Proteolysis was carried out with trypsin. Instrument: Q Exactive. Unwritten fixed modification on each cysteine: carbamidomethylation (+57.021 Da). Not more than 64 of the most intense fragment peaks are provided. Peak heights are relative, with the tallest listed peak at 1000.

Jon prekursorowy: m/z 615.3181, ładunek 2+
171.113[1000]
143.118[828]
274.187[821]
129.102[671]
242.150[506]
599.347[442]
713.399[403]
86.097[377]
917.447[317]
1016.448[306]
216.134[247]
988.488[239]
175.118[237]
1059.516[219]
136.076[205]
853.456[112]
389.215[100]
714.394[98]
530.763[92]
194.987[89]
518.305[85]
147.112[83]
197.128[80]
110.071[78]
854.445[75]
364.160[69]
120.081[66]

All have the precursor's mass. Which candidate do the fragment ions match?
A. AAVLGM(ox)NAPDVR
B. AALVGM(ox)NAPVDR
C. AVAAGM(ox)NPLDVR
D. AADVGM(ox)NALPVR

Pick C, AVAAGM(ox)NPLDVR.

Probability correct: 99%
Assigned peaks:
86.10,imm L/I
143.12,a2
171.11,b2
175.12,y1
242.15,b3
274.19,y2
389.22,y3
599.35,y5
713.40,y6
853.46,y8-CH4SO
917.45,y8
988.49,y9
1059.52,y10